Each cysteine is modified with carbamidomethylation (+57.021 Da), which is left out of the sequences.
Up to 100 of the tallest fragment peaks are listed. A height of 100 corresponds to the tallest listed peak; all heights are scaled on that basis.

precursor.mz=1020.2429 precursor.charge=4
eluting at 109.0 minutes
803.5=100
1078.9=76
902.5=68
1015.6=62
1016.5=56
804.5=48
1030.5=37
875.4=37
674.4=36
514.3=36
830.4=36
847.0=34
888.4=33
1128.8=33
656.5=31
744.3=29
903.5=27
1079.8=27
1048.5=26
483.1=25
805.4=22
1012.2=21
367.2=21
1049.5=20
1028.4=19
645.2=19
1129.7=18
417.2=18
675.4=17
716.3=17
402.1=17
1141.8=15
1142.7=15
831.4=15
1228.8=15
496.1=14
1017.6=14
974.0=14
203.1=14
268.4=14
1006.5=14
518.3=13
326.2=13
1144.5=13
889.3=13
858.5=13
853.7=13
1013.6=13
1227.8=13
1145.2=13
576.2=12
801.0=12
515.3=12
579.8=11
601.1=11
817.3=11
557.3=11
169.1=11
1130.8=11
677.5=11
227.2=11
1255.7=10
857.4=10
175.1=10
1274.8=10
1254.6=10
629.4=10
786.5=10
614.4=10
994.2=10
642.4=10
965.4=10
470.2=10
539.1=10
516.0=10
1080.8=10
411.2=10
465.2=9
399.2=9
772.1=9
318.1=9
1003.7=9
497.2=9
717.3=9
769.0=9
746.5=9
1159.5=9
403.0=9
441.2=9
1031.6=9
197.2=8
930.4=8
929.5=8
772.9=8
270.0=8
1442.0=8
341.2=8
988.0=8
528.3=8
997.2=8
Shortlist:
1) TTDVTGVCTLPEGTEMVMPGDNVTMDVVLIVPVAMEEK - good
Modified residues: only the fixed ones | Monoisotopic mass: 4076.9376 Da | Cleavages seen: 13 of 37 | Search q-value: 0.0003 | Order taken from the database: T1-D3, G6-V7, C8-L10, P11-M16, V17-M18, P19-M25, D26-V27, P32-K38
Fragment assignments: a2 = 175.1 | b3 = 318.1 | b4 = 417.2 | b5 = 518.3 | b6-18 = 557.3 | y11^2+ = 614.4 | b7 = 674.4 | b7 iso1 = 675.4 | y7 = 803.5 | y7 iso1 = 804.5 | b16^2+ = 847.0 | y8 = 902.5 | y8 iso1 = 903.5 | y9 = 1015.6 | b10 = 1048.5 | b10 iso1 = 1049.5 | y20^2+ = 1078.9 | y10 = 1128.8 | y10 iso1 = 1129.7 | y21^2+ or b22-18^2+ = 1144.5 | y11 = 1227.8 | y13 = 1442.0

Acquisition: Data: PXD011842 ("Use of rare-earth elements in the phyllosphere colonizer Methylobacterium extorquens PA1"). The sample comes from Methylorubrum extorquens PA1. Proteolysis: trypsin. Instrument: Orbitrap Fusion (fragmentation by HCD). Expect fragment mass errors of up to 0.5 m/z.